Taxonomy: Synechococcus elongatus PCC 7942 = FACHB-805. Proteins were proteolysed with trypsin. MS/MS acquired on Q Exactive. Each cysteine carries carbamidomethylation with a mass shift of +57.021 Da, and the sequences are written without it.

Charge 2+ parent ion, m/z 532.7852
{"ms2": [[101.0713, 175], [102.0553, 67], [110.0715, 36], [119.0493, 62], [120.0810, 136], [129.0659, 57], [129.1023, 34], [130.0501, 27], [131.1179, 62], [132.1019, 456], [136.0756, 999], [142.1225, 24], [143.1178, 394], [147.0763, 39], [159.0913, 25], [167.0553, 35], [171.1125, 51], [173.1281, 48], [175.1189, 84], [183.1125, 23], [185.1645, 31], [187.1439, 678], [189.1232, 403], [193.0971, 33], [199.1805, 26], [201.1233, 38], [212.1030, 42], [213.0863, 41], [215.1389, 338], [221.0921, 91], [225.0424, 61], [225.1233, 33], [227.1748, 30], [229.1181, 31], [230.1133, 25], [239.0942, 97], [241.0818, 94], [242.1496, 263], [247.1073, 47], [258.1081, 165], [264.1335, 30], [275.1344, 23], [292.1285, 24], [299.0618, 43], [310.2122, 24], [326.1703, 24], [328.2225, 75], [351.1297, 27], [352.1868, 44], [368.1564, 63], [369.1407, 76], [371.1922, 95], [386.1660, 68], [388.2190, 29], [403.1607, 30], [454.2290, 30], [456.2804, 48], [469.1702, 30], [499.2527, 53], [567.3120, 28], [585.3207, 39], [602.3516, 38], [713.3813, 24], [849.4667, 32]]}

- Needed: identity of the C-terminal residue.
  Leucine or isoleucine, L/I.

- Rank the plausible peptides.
  TILQEQYGL, 99%

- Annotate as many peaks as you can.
  101.0713: imm. Q; 102.0553: imm. E; 132.1019: y1; 136.0756: imm. Y; 171.1125: y2-H2O; 187.1439: a2; 189.1232: y2; 193.0971: YG-CO internal; 199.1805: IL-CO internal; 215.1389: b2; 221.0921: YG internal; 227.1748: IL internal; 230.1133: QE-CO internal; 242.1496: LQ internal; 258.1081: QE internal; 264.1335: QY-CO internal; 292.1285: QY internal; 310.2122: b3-H2O; 328.2225: b3; 352.1868: y3; 368.1564: QEQ-H2O internal; 371.1922: LQE internal; 386.1660: QEQ internal; 456.2804: b4; 499.2527: LQEQ internal; 567.3120: b5-H2O; 585.3207: b5; 713.3813: b6